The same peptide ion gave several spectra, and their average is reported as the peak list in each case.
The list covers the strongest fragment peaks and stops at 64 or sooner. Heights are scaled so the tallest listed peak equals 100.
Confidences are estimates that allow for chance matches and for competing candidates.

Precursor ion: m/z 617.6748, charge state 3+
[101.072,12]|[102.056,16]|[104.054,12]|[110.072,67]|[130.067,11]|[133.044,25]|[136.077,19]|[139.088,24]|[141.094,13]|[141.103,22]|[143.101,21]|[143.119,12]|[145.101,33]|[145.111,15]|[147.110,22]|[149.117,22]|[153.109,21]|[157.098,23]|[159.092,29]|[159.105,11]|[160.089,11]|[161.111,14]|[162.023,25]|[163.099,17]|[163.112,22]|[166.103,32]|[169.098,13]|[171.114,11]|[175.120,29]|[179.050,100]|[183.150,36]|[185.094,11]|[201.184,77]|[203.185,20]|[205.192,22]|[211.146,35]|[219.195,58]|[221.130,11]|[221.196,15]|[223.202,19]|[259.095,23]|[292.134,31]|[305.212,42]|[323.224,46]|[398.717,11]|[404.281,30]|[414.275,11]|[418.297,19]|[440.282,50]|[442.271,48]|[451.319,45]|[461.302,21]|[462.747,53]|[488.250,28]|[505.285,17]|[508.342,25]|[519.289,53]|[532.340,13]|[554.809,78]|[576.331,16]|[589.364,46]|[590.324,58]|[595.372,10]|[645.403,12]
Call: (itraq8)-HPQEQLAAVAPLLC(cam) (99%)
Intensity explained: 34% | Bond coverage: 8 of 13 | Organism: Escherichia coli
Explained peaks: y1 (179.050), b7++ (554.809), immonium H (110.072), b8++ (590.324), b5++ (462.747), b6++ (519.289), b1 (442.271), tag ion (305.212), y2 (292.134), immonium C(cam) (133.044), immonium E (102.056), immonium Q (101.072), a1 (414.275), b4++ (398.717)

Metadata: The sample analysed here came from Escherichia coli. Acquired with HCD fragmentation.